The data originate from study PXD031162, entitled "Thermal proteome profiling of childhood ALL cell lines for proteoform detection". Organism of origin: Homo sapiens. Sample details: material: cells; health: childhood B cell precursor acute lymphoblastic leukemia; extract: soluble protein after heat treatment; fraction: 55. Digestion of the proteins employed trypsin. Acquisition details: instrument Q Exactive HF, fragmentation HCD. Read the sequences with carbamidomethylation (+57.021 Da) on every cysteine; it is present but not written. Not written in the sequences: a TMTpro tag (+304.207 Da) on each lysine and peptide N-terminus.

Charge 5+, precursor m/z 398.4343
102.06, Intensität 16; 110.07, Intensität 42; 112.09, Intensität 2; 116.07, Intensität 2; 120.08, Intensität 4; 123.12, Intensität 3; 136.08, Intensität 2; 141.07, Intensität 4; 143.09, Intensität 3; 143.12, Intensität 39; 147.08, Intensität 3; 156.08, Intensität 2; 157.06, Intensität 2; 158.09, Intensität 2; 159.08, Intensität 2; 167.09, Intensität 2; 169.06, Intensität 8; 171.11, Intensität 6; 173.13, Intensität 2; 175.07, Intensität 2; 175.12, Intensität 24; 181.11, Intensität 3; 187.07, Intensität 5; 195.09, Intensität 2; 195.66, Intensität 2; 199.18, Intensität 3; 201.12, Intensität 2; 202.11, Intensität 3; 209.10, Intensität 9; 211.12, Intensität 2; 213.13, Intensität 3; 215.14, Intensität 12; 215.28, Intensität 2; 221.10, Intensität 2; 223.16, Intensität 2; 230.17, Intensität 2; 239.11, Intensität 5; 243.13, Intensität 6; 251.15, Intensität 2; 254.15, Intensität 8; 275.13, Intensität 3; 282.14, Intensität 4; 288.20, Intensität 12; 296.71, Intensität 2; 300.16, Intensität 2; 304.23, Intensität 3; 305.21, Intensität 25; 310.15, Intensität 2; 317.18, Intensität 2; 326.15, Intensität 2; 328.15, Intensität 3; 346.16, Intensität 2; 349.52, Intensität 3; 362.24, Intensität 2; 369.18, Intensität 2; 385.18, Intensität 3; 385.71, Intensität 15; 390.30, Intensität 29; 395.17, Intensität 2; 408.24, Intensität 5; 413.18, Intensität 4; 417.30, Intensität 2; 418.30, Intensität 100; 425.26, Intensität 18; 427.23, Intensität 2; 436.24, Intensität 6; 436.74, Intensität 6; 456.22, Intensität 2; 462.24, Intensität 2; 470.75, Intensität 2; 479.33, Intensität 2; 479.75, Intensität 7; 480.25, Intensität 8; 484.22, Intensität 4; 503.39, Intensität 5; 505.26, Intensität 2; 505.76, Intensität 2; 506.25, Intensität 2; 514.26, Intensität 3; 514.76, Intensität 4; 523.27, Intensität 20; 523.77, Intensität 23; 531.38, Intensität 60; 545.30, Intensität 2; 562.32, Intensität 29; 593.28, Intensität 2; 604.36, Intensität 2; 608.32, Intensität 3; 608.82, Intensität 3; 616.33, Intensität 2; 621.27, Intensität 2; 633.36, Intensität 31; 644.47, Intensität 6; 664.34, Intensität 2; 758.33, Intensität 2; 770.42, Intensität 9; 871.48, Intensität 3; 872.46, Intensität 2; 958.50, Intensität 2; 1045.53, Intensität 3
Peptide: LLLEGISSTHAHHLR, probability 0.99
Molecular formula: C82[13C]7H147N25[15N]2O24
Error: +3.2 ppm
Bond coverage: 13 of 14
Protein: Endophilin-B1 (SH3GLB1, Q9Y371)
Fragment annotation:
Imm-E	102.06
Imm-H	110.07
Imm-R-NH3	112.09
internal-GI-CO	143.12
internal-SS-CO	147.08
internal-SS-H2O	157.06
y1-NH3	158.09
internal-EG-CO	159.08
internal-EG-H2O	169.06
internal-GI	171.11
internal-IS-CO	173.13
internal-SS	175.07
y1	175.12
internal-HA-CO	181.11
internal-EG	187.07
internal-IS	201.12
internal-HA	209.10
internal-TH-CO	211.12
y3^2	213.13
internal-LE-CO	215.14
internal-TH-H2O	221.10
internal-HL-CO	223.16
internal-TH	239.11
internal-LE	243.13
internal-HL	251.15
internal-HH	275.13
internal-LEG-H2O	282.14
y2	288.20
internal-LEG	300.16
whole tag	305.21
internal-THA	310.15
y5^2	317.18
internal-STH	326.15
internal-HAH	346.16
y6^2	385.71
a1	390.30
y3-NH3	408.24
internal-SSTH	413.18
b1	418.30
y3	425.26
y7-H2O^2	427.23
y7^2	436.24
y7^2 iso1	436.74
y8-H2O^2	470.75
y8^2	479.75
y8^2 iso1	480.25
a2	503.39
y9-H2O^2	514.26
y9^2	523.27
y9^2 iso1	523.77
b2	531.38
y4-NH3	545.30
y4	562.32
y11^2	608.32
y11^2 iso1	608.82
y5-NH3	616.33
y5	633.36
b3	644.47
y6	770.42
y8	958.50
y9	1045.53